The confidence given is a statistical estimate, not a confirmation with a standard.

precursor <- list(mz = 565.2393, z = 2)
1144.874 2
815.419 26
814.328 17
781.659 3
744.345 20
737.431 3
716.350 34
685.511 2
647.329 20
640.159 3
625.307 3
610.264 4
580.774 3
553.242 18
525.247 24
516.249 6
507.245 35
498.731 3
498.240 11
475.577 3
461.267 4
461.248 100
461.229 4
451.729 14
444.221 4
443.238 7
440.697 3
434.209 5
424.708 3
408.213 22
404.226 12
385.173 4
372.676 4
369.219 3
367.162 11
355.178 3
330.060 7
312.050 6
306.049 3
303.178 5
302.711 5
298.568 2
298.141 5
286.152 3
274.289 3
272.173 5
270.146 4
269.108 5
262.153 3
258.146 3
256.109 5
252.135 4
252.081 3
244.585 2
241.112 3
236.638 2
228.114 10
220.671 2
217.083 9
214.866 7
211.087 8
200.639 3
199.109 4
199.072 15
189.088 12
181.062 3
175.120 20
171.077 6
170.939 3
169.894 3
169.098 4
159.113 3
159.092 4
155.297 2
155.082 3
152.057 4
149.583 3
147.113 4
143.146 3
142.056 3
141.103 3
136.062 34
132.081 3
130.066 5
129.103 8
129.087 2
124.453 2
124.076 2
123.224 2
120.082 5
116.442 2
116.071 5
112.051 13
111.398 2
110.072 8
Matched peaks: 175.120 -> y(1) +R, 303.178 -> y(2) +Q, 404.226 -> y(3) +T, 461.248 -> y(4) +G, 647.329 -> y(5) +W, 814.328 -> y(6) +S[Phospho], 217.083 -> b(2) +ES, 286.152 -> y(2)-NH3, 443.238 -> y(4)-H2O, 444.221 -> y(4)-NH3, 716.350 -> y(6)-H3PO4, 815.419 -> y(7)-H3PO4, 408.213 -> y(7)-H3PO4++, 451.729 -> y(8)-H3PO4++, 199.072 -> b(2)-H2O, 298.141 -> b(3)-H2O, 385.173 -> b(4)-H3PO4, 189.088 -> a(2), 516.249 -> prec-H3PO4++, 159.092 -> imm. W
Assignment: ESVS[Phospho]WGTQR (confidence 99%)
PTMs: phosphorylation on S4 | Formula: C44H69N14O19P | Theoretical neutral mass: 1128.4601 Da | Error: +3.5 ppm | Share of listed intensity explained: 45% | Bond coverage: 7 of 8 | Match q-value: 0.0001 | Protein match: Voltage-dependent N-type calcium channel subunit alpha-1B (CACNA1B, Q00975) | Protein's organism: Homo sapiens | Order not fixed by the main ion series: E1-S2

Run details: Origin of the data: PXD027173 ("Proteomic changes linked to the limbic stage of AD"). This sample is of Homo sapiens origin. Sample details: material: brain tissue, perirhinal cortex; clinical group: Alzheimer's disease (Braak stage III-IV); extract: Fe(III)-IMAC phosphopeptide enrichment. Proteins were proteolysed with trypsin. Fragmentation was carried out by HCD, with Q Exactive HF as the instrument.